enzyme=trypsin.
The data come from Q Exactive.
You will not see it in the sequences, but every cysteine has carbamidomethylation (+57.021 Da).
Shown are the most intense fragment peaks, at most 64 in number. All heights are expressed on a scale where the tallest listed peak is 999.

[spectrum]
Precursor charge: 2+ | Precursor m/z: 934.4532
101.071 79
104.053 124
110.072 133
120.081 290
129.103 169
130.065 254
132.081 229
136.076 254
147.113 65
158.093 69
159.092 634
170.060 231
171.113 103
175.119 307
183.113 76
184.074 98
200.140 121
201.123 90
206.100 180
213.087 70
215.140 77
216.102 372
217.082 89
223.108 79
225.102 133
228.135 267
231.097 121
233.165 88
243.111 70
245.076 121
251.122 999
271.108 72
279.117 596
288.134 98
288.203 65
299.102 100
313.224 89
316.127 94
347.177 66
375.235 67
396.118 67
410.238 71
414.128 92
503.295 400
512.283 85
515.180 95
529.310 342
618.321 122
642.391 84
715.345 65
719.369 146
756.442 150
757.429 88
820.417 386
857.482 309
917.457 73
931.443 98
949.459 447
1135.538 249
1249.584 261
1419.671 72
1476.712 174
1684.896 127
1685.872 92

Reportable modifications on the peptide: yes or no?
Modifications to report: none.

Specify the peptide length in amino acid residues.
Residues: 16.

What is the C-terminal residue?
Arginine, written R.

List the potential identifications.
MFIGGLNWETTDQSLR
Certainty: very high, 99%
Other contenders: none found

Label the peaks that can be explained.
m/z 251.122: a2+
m/z 159.092: imm W
m/z 279.117: b2+
m/z 949.459: y8+
m/z 503.295: y4+
m/z 820.417: y7+
m/z 175.119: y1+
m/z 120.081: imm F
m/z 228.135: internal-LN
m/z 1249.584: y10+
m/z 1135.538: y9+
m/z 1476.712: y13+
m/z 719.369: y6+
m/z 104.053: imm M
m/z 618.321: y5+
m/z 200.140: internal-LN-CO
m/z 231.097: internal-ET
m/z 171.113: internal-IG
m/z 288.134: internal-WE-CO
m/z 931.443: y8-H2O+
m/z 316.127: internal-WE
m/z 201.123: internal-SL
m/z 217.082: internal-TD
m/z 101.071: imm Q
m/z 183.113: internal-SL-H2O
m/z 213.087: internal-ET-H2O
m/z 158.093: y1-NH3+
m/z 375.235: y3+
m/z 288.203: y2+